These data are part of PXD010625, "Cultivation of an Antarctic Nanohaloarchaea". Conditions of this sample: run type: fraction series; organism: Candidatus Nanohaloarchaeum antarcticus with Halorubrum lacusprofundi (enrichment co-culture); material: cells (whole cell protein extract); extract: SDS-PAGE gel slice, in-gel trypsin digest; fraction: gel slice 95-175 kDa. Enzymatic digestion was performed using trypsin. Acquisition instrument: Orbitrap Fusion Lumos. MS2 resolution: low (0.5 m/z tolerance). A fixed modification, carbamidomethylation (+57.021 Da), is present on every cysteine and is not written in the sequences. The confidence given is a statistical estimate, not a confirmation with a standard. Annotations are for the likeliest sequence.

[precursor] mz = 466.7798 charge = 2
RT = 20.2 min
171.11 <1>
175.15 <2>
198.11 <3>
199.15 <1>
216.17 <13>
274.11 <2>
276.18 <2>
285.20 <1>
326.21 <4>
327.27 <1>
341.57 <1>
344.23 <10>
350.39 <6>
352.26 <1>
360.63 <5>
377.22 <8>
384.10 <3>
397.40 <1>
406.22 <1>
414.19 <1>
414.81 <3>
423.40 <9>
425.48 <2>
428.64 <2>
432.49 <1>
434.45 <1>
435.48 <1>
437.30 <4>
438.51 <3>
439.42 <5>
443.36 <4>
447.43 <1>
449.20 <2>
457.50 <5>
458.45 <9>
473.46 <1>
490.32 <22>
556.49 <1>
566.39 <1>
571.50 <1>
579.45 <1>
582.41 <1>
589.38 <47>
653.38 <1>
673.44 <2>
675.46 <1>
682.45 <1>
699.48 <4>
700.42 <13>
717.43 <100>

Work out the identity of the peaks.
* 175.15 = y1 +R
* 377.22 = y3 +TT
* 490.32 = y4 +L
* 589.38 = y5 +V
* 717.43 = y6 +Q
* 423.40 = y7++ +K
* 216.17 = b2 +SK
* 344.23 = b3 +Q
* 443.36 = b4 +V
* 699.48 = y6-H2O
* 700.42 = y6-NH3
* 198.11 = b2-H2O
* 326.21 = b3-H2O

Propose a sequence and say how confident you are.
{"SKQVLTTR": 0.99}

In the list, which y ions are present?
y1, y3, y4, y5, y6 and y7.

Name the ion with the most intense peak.
The m/z 717.43 peak is y6, meaning the last 6 residues (QVLTTR), charge 1+.

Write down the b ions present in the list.
b2, b3 and b4.

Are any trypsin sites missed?
1, on the C-terminal side of K2.